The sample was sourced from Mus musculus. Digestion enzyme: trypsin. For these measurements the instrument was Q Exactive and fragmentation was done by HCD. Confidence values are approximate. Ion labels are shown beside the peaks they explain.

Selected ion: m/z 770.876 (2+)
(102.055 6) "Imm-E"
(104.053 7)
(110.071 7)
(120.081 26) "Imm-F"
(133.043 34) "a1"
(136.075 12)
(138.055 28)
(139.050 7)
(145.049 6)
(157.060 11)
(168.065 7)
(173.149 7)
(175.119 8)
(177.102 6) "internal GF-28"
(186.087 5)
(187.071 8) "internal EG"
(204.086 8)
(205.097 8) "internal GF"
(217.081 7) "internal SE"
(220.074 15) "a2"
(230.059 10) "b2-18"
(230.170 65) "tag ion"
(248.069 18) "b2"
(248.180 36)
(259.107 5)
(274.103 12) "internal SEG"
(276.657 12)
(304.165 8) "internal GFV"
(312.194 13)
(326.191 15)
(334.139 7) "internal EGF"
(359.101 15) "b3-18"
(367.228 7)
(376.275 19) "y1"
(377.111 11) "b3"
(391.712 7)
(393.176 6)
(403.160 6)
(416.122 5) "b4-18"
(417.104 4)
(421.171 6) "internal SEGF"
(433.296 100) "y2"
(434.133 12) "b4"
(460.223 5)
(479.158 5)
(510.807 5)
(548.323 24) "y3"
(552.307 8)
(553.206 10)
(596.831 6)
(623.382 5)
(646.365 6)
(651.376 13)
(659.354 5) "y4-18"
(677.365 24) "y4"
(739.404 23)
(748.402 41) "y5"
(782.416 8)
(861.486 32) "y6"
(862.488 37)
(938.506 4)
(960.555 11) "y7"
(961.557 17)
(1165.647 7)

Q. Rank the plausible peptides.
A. C(+57.02)SEGFVLAEDGK(+229.16)
Estimated confidence: 0.99

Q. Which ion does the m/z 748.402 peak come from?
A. mz=748.402; ion=y5; description=the last 5 residues (AEDGK), charge 1+

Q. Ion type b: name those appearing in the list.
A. b2, b3 and b4.

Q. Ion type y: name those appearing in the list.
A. y1, y2, y3, y4, y5, y6 and y7.

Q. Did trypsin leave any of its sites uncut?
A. No missed cleavages.